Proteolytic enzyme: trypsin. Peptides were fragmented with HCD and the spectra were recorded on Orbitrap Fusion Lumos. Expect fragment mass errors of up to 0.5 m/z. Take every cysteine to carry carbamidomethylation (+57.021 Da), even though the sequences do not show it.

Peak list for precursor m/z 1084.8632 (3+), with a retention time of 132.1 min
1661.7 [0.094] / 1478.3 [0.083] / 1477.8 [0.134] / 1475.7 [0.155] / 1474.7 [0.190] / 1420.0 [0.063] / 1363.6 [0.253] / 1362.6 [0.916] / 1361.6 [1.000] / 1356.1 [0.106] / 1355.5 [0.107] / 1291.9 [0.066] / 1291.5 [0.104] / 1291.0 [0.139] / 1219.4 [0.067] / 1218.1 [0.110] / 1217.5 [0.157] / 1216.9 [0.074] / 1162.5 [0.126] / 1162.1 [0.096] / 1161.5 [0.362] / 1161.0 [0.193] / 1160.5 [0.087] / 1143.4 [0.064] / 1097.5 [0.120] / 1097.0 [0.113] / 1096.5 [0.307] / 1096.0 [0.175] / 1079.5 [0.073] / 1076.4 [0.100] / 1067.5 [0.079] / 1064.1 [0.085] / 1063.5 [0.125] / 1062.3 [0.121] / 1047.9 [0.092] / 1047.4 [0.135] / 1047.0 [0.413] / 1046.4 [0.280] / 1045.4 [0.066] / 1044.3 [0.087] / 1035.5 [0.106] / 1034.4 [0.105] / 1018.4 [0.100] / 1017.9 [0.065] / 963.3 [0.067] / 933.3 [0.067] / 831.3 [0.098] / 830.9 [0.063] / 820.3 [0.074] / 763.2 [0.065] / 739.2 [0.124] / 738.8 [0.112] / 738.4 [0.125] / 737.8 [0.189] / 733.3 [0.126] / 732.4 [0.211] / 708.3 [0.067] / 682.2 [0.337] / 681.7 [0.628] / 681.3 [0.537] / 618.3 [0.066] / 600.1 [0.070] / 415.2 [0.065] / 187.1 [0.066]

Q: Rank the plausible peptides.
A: VSIDEEM(ox)LEVGDCVSVIPDDSSKPLYLAR
Confidence in the match: 99%
Other possibilities: none close

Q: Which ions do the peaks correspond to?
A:
  732.4 y6
  1361.6 y12
  681.7 y12²⁺
  1474.7 y13
  737.8 y13²⁺
  830.9 y15²⁺
  1018.4 y18²⁺
  1047.0 y19²⁺
  1096.5 y20²⁺
  1161.0 y21²⁺
  1217.5 y22²⁺
  1291.0 y23²⁺
  1355.5 y24²⁺
  1420.0 y25²⁺
  187.1 b2
  415.2 b4
  820.3 b7
  933.3 b8
  1062.3 b9
  1161.5 b10
  618.3 y5-NH3
  1044.3 b9-H2O
  1143.4 b10-H2O
  1661.7 b15-H2O
  1034.4 y9 or a9
  733.3 y6 13C
  1045.4 b9-H2O 13C
  1362.6 y12 13C
  1475.7 y13 13C

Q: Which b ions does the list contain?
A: b2, b4, b7, b8, b9 and b10.